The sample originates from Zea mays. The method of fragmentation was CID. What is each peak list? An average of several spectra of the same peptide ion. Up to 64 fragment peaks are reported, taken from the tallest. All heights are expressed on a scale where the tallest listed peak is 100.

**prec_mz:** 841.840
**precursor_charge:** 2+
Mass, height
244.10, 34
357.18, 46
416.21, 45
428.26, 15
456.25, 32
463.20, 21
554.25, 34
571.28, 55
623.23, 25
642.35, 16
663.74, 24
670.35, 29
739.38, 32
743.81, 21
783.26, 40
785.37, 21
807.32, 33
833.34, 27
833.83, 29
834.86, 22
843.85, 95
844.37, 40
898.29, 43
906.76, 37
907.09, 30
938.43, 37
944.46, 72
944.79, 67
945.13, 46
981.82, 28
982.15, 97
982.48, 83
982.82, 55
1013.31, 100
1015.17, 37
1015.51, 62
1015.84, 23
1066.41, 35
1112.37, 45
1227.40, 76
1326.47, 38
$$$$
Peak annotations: {"244.10": "b2", "357.18": "b3", "428.26": "a4", "456.25": "b4", "463.20": "y4", "571.28": "b5", "623.23": "y5", "642.35": "a6", "663.74": "y11²⁺", "670.35": "b6", "783.26": "y6", "785.37": "b7", "898.29": "y7", "1013.31": "y8", "1112.37": "y9", "1227.40": "y10", "1326.47": "y11"}
Ranked matches: {"WGIVDVDDC(cam)C(cam)GC(cam)AR": "99%"}
Modified residues: carbamidomethylation on C9, carbamidomethylation on C10 and carbamidomethylation on C12
Formula: C67H103N21O24S3
Monoisotopic mass: 1681.6647 Da
Explained intensity: 38%
Bonds covered: 9 of 13